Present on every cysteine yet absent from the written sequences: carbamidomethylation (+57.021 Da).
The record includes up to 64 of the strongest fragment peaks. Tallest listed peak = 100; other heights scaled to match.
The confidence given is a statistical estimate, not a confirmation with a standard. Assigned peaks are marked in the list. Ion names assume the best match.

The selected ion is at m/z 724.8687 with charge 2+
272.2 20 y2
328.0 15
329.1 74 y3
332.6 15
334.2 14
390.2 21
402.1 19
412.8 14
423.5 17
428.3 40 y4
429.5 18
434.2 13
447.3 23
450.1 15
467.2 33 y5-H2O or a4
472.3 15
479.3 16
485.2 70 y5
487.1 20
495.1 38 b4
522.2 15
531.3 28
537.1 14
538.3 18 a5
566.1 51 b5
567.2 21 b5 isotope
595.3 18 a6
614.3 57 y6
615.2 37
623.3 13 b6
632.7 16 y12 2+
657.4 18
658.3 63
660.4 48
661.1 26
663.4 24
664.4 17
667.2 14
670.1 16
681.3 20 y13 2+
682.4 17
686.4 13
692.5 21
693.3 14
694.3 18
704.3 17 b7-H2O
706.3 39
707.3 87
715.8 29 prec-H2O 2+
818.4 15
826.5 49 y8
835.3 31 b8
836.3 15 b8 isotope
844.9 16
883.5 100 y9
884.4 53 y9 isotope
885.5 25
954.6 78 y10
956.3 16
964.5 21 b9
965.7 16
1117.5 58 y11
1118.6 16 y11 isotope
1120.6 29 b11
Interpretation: SPM[+15.9949]YAGVIEGVGPR
Confidence: 0.99
Mods: oxidation on M3 | Calculated monoisotopic mass: 1447.7130 Da | Intensity explained: 54% | Source protein: tRNA uridine 5-carboxymethylaminomethyl modification enzyme MnmG (mnmG, Q8XAY0) | Position in protein: 262-275 | Order not fixed by the main ion series: V7-I8, P13-R14

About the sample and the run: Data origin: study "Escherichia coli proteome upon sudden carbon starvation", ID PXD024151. Species: Escherichia coli. Experimental condition: material: cells. For digestion, trypsin was used. These are CID spectra acquired on LTQ Orbitrap Elite. Fragment masses are of low resolution, good to about 0.5 m/z.